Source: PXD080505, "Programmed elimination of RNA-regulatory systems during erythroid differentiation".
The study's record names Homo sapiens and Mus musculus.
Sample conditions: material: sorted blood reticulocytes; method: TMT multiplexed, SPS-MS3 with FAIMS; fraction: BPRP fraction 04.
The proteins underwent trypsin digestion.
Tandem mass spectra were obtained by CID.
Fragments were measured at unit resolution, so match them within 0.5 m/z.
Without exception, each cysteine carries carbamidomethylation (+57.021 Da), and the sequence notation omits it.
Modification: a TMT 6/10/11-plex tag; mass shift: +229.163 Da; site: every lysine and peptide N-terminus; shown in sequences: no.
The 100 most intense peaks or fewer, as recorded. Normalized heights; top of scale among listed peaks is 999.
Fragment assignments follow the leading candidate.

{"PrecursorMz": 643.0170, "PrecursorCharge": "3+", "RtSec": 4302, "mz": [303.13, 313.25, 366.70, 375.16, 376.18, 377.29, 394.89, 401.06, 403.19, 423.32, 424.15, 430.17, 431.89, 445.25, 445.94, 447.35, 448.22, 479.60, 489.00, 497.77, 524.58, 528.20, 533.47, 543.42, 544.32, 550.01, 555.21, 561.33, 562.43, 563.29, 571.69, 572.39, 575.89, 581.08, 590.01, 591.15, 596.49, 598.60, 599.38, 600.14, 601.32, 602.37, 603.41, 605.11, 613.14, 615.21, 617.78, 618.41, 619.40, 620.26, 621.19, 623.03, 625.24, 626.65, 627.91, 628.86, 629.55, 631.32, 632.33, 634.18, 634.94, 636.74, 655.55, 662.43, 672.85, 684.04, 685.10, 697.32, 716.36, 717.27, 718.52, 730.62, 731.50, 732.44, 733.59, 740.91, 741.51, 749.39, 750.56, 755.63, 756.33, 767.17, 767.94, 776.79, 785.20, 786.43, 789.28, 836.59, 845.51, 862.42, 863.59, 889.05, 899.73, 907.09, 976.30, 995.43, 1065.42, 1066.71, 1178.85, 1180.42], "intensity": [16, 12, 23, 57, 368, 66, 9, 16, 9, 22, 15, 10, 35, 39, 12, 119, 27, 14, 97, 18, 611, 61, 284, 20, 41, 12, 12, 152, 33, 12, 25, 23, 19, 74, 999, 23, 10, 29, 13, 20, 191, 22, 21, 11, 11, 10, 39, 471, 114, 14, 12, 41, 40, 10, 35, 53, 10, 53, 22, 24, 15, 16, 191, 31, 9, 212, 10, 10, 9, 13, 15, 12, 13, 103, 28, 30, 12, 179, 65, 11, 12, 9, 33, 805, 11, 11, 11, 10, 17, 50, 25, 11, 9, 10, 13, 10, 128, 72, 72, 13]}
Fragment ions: y1 +K 376.18, y2 +A 447.35, y3 +N 561.33, y4 +G 618.41, y6 +IM 862.42, y6^2 431.89, b4 662.43, b9 1065.42, b9^2 533.47, b11^2 +IM 655.55, b12^2 +G 684.04, b13^2 +N 740.91, b14^2 +A 776.79, y3-17 544.32, y4-17 601.32, b7-18^2 445.25, b8-18^2 489.00, b9-18^2 524.58, y10^2 or b10^2 590.01, y5 or b5 749.39, y2 iso1 448.22, y3 iso1 562.43, y4-17 iso1 602.37, y4 iso1 619.40, y6 iso1 863.59
Candidates: {"FGDLSSASAIMGNAK": "99%"}
Mods: only the fixed ones
Monoisotopic mass: 1926.0286 Da
Share of listed intensity explained: 75%
Measured neutral mass: 1926.029 Da
Termini: one end was not made by the enzyme
Order taken from the database: F1-L4, S5-A9, I10-M11